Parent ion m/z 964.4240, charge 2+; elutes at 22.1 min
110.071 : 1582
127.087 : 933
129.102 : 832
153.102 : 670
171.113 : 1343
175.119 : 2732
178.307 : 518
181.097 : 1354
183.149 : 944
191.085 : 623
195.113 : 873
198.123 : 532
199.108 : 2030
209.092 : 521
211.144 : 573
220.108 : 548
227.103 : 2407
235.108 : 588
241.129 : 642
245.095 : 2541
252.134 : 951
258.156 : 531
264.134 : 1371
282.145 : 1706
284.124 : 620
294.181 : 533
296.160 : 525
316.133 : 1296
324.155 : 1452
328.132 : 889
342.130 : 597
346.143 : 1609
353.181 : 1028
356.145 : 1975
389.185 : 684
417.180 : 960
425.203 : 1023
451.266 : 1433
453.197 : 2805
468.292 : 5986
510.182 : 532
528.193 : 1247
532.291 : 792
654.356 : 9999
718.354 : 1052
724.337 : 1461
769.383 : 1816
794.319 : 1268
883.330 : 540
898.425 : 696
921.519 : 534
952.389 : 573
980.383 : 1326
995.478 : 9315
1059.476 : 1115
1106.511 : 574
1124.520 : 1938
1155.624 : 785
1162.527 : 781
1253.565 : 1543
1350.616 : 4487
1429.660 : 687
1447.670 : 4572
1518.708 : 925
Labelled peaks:
- 175.12: y1 +R
- 532.29: y4 +PIM[Oxidation]
- 718.35: y6 +GE
- 1059.48: y9 +PED
- 199.11: b2 +TP
- 346.14: b3 +M[Oxidation]
- 417.18: b4 +A
- 258.16: y2-CH4SO
- 468.29: y4-CH4SO
- 654.36: y6-CH4SO
- 769.38: y7-CH4SO
- 898.43: y8-CH4SO
- 995.48: y9-CH4SO
- 1124.52: y10-CH4SO
- 1253.57: y11-CH4SO
- 1350.62: y12-CH4SO
- 1447.67: y13-CH4SO
- 1518.71: y14-CH4SO
- 181.10: b2-H2O
- 282.15: b3-CH4SO
- 328.13: b3-H2O
- 353.18: b4-CH4SO
- 171.11: a2
- 389.19: a4
Plausible peptides:
- TPM[Oxidation]APPEEPEDGEPIM[Oxidation]R (90%)
Modified residues: oxidation on M3 and oxidation on M16 | Molecular formula: C80H126N20O31S2 | Calculated mass: 1926.8339 Da | Bond coverage: 7 of 16 | Protein match: Dystroglycan 1 (O3P69_012857, A0AAW0TTL6) | Location: 652-668 | Neutral mass: 1926.833 Da | Order not shown by the fragments: T1-P2, P5-E8, P9-D11, G12-E13, P14-M16

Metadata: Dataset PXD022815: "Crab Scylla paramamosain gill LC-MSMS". Sample origin: Scylla paramamosain. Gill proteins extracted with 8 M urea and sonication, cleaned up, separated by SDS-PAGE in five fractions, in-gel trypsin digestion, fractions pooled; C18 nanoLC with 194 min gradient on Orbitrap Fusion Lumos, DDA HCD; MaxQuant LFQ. Proteolysis: trypsin. Data were collected with HCD fragmentation on Orbitrap Fusion Lumos.